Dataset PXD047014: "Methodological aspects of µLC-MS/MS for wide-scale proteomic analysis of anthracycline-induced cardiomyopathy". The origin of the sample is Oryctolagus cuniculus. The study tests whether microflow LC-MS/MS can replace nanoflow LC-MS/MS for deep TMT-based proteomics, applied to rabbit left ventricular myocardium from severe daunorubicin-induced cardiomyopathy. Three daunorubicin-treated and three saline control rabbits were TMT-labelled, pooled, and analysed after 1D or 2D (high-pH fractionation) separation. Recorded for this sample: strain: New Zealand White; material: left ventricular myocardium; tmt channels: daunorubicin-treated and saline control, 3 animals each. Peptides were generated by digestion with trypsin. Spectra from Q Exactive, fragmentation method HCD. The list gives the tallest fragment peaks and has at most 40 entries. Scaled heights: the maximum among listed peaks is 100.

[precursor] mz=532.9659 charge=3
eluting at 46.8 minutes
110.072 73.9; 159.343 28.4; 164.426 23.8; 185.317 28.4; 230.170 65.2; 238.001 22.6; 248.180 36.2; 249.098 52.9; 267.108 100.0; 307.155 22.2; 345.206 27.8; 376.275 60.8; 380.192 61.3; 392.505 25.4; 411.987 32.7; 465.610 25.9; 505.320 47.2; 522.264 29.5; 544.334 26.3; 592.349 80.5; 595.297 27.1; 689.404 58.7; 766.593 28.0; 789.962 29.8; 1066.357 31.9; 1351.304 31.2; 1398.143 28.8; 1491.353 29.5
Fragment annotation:
110.072 immonium H
230.170 tag ion
249.098 b2-H2O+
267.108 b2+
345.206 y4++
376.275 y1+
380.192 b3+
505.320 y2+
522.264 b5+
592.349 y3+
689.404 y4+
Plausible peptides:
1. EHIAASVSIPSEK(+229.16) | confident
Mods: a TMT 6/10/11-plex tag on K13
Molecular formula: C67[13C]4H118N17[15N]O23
Theoretical neutral mass: 1595.8722 Da
Mass error: +2.3 ppm
Backbone bonds with an ion: 7 of 12
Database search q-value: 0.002
Source protein: Large proline-rich protein BAG6 (BAG6, G1SU30)
Residues: 44-56
Observed mass: 1595.876 Da
Stretches of unproven order: E1-H2, S6-I9